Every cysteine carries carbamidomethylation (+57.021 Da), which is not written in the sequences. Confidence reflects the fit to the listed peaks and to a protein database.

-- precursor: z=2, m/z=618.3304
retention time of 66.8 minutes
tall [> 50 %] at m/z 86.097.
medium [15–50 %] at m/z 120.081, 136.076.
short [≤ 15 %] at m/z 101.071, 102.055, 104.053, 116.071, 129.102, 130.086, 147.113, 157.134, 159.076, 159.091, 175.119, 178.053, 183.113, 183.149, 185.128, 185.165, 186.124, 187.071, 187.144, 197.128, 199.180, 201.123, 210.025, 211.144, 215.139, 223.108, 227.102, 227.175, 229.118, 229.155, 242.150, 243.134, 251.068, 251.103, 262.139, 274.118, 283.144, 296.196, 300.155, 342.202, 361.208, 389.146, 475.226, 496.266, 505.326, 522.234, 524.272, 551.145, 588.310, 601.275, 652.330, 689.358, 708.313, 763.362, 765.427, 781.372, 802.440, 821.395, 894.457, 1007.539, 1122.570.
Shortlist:
1. LDLLEQYVDK, 0.99
Molecular formula: C56H90N12O19
Calculated mass: 1234.6445 Da
Intensity explained: 52%
Cleavages seen: 9 of 9
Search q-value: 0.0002
Source protein: 26S proteasome non-ATPase regulatory subunit 2 (PLOB_00009344, A0ABN8QQ57)
Residues: 202-211
Taxon: Porites lobata
Ions assigned:
mz,ion
86.10,imm(L/I)
136.08,imm(Y)
229.12,b2
781.37,y6
201.12,a2
199.18,int(LL-CO)
342.20,b3
147.11,y1
894.46,y7
227.18,int(LL)
215.14,int(LE-CO)
129.10,y1-H2O
243.13,int(LE)
262.14,y2
101.07,imm(Q)
130.09,y1-NH3
1007.54,y8
524.27,y4
763.36,y6-H2O
1122.57,y9
652.33,y5
102.06,imm(E)
361.21,y3

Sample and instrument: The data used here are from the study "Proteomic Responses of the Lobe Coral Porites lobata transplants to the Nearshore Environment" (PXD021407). In terms of species, the sample is from Porites lobata. Reciprocal transplant experiment with lobe coral colonies from a polluted nearshore site and a less polluted offshore site, testing whether the populations are locally adapted. Fragments of three colonies per population were back- or cross-transplanted for 30 days (4 origin-by-site treatments) and the coral host proteome was compared. The sample: material: coral fragment; extract: host S9 post-mitochondrial protein fraction, tryptic digest. Proteins were digested with trypsin. Instrument and fragmentation method: Q Exactive, HCD.